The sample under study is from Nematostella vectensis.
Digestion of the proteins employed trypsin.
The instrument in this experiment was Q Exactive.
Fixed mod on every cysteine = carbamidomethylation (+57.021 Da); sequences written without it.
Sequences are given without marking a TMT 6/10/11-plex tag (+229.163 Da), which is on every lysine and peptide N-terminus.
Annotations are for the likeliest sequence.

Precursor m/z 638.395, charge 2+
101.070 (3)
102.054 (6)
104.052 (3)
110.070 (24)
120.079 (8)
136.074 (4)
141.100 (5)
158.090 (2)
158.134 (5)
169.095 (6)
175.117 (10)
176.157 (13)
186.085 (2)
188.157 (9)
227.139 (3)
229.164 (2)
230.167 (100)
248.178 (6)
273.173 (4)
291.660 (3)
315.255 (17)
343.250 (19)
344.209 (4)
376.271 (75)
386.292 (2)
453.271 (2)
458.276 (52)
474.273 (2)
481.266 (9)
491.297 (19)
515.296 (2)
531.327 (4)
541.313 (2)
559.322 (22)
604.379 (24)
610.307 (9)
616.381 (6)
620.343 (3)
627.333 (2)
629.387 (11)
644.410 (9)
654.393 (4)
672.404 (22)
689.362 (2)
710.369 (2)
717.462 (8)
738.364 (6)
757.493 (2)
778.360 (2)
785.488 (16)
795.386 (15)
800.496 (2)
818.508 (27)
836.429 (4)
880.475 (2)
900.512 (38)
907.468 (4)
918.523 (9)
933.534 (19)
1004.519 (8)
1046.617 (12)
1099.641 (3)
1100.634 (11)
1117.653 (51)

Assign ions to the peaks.
ion	m/z
y(1)	376.271
y(2)	491.297
y(3)	604.379
y(4)	717.462
y(5)	818.508
y(6)	933.534
b(1)	343.250
b(2)	458.276
b(3)	559.322
b(4)	672.404
b(5)	785.488
b(6)	900.512
y(2)-NH3	474.273
y(5)-H2O	800.496
b(3)-H2O	541.313
b(4)-H2O	654.393
a(1)	315.255
a(3)	531.327
a(4)	644.410
a(5)	757.493
prec-H2O++	629.387
whole tag	230.167

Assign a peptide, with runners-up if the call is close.
LDTILDK
Reliability: 0.90
Other contenders: LDTLLDK, 0.05
Leucine and isoleucine cannot be told apart here.

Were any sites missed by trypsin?
There are none.

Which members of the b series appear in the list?
b1, b2, b3, b4, b5 and b6.

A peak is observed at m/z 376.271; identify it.
The ion at m/z 376.271 is y(1), corresponding to the last residue (K), charge 1+.

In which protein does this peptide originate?
Mitochondrial creatine kinase (NEMVEDRAFT_v1g88035, A7RNR3), residues 340 to 346; it is shared, with other genes numbering 1.